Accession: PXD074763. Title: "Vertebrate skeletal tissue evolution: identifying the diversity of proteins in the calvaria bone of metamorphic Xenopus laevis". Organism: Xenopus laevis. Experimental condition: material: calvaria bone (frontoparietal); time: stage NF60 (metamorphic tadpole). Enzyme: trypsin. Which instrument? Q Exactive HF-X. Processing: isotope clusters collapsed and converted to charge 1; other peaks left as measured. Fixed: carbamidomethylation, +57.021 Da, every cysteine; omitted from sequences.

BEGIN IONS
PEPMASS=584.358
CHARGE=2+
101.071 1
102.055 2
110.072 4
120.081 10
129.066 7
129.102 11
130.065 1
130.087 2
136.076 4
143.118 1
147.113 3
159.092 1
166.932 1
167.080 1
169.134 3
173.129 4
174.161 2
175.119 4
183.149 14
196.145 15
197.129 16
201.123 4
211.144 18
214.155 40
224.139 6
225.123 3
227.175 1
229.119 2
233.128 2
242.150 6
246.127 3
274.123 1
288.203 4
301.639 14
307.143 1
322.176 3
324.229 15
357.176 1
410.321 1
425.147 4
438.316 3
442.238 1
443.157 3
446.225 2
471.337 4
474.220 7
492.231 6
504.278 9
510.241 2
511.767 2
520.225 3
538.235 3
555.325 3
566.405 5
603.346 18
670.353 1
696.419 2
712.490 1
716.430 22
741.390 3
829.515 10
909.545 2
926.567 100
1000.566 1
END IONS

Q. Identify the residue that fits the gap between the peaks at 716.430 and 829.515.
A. The residue mass of leucine or isoleucine (L/I) is 113.084, which matches the gap of 113.085.

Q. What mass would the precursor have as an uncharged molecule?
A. Applying (m/z − 1.00728) × 2 yields 1166.701 Da.

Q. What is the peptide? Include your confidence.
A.
- QIPLLVSELR (99%)

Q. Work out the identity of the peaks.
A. y1 175.119, y2 288.203, y4 504.278, y5 603.346, y6 716.430, y7 829.515, y8 926.567, b2 242.150, y8-NH3 909.545, b2-H2O 224.139, b2-NH3 225.123, b3-NH3 322.176, a1 101.071, a2 214.155, internal IP-CO 183.149, internal IP 211.144, internal LL 227.175, internal IPL 324.229, imm(E) 102.055

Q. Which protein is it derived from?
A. Extracellular matrix protein 1 (LOC108699341, A0A1L8FBY0), residues 374 to 383; number of other genes with the same peptide: 1.

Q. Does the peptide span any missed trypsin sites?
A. The peptide contains none.